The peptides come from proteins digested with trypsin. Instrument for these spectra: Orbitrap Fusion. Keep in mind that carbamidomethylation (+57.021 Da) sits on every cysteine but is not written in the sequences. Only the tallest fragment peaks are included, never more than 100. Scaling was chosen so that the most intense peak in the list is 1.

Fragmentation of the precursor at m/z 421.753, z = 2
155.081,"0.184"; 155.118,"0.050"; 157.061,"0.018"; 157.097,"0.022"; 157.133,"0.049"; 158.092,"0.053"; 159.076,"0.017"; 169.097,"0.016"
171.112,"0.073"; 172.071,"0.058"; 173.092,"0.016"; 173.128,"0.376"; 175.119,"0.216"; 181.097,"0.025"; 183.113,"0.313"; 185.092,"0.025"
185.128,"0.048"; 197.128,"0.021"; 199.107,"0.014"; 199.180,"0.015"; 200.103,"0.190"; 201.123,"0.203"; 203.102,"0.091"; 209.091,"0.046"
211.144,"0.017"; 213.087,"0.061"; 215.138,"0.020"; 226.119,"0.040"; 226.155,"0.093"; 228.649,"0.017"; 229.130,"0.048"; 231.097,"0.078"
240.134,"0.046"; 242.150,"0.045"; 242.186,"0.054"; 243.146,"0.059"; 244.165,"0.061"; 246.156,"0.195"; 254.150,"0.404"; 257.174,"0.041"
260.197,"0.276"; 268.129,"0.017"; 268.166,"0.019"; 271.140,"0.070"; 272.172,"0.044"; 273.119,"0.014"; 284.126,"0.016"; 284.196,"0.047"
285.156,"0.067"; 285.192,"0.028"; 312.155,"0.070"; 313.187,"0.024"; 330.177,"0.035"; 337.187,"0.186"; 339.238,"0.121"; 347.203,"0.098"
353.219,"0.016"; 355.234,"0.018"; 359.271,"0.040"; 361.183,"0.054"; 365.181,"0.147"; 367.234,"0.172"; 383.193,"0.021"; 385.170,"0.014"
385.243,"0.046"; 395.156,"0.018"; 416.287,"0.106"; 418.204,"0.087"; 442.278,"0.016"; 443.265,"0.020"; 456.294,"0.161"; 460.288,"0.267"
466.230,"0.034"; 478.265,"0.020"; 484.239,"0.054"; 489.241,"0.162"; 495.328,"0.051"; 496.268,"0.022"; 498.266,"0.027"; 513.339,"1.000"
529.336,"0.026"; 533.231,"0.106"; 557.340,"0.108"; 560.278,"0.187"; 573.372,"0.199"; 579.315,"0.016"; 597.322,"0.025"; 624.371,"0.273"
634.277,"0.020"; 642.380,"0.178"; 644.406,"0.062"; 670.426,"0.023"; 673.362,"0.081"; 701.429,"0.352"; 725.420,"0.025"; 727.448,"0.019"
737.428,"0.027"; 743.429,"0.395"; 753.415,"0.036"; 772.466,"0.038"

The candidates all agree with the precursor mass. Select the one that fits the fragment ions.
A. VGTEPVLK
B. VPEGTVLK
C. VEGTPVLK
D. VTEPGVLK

The answer is D. How many b and y ions does each candidate match? 5 for A, 6 for B, 4 for C and 8 for D.

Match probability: 99%
Matched peaks: {"y2 +LK": 260.197, "y4 +GV": 416.287, "y5 +P": 513.339, "y5^2": 257.174, "y6 +E": 642.380, "y7 +T": 743.429, "b2 +VT": 201.123, "b5 +EPG": 484.239, "y2-H2O": 242.186, "y6-H2O": 624.371, "y7-H2O": 725.420, "b2-H2O": 183.113, "b3-H2O": 312.155, "b5-H2O": 466.230, "a2": 173.128, "int(PGV)": 254.150, "int(EPG)": 284.126, "int(PGVL)": 367.234, "int(EPGV)": 383.193, "int(TEPG)": 385.170}
Probable co-eluting peptide: GLLAAGADR (2+, m/z 422.24): b2 171.112, y1 175.119, b3 284.196, b4 355.234, y3 361.183, y4 418.204, y5 489.241, y6 560.278, y7 673.362